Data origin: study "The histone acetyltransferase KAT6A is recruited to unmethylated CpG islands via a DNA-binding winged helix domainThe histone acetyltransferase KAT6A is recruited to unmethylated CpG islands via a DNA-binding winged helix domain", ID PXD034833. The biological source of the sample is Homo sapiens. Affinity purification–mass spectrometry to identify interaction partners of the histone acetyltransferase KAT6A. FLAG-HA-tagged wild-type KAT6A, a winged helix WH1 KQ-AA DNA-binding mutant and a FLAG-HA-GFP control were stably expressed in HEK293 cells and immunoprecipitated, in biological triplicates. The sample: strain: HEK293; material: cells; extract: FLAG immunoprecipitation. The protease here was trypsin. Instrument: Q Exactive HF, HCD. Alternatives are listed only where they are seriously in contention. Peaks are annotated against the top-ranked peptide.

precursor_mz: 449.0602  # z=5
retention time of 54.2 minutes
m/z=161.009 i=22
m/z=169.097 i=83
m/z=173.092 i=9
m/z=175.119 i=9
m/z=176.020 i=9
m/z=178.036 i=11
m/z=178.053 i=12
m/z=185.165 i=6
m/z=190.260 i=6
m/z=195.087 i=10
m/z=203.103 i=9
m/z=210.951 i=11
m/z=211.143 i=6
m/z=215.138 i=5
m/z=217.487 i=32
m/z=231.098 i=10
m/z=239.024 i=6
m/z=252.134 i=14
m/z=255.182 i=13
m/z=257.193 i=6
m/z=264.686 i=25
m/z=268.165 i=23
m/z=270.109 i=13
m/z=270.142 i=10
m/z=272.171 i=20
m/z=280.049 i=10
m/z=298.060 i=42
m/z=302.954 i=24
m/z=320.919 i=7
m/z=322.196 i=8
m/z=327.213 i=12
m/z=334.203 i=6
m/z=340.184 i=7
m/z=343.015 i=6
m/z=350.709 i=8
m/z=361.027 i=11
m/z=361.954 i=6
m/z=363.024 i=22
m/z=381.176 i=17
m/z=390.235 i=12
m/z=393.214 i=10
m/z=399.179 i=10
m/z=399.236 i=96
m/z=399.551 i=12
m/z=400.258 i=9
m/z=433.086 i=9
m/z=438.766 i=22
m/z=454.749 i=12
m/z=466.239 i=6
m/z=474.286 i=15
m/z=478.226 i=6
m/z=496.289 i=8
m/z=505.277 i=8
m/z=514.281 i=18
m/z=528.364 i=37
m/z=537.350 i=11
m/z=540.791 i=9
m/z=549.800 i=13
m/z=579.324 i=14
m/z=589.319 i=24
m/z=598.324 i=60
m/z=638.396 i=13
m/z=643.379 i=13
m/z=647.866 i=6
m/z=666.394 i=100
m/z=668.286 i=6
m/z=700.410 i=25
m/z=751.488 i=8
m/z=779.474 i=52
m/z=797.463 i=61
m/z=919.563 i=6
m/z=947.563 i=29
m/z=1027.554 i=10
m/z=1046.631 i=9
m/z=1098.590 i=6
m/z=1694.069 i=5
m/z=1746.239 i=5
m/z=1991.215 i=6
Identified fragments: y1 (175.119) | y2 (272.171) | y4 (528.364) | y4^2 (264.686) | y5 (643.379) | y5^2 (322.196) | y5^3 (215.138) | y6 (700.410) | y6^2 (350.709) | y7 (797.463) | y7^2 (399.236) | y9 (1027.554) | y9^2 (514.281) | y10 (1098.590) | y10^2 (549.800) | y11^2 (598.324) | y12^2 (647.866) | b3 (327.213) | b5 (537.350) | b6 (666.394) | b7 (779.474) | b7^2 (390.235) | b8^2 (438.766) | b9 (947.563) | b9^2 (474.286) | b10 (1046.631) | y8-18^2 (454.749) | y9-18^2 (505.277) | y10-18^2 (540.791) | y11-18^2 (589.319) | a6 (638.396) | internal-PA (169.097) | internal-AT (173.092) | internal-TE-28 (203.103) | internal-PL (211.143) | internal-TE (231.098) | internal-PAT-18 (252.134) | internal-PAV (268.165) | internal-PGN[Deamidated] (270.109) | internal-PAT (270.142) | internal-PLE (340.184) | internal-RPLE (496.289)
Best hit: GLRPLELPAVPATEPGN[Deamidated]KKPR
Assignment confidence: 0.98
Mass error: +0.2 ppm; Cleavages seen: 15 of 20; Residues the ladder does not order: G1-R3, P4-L5, T13-E14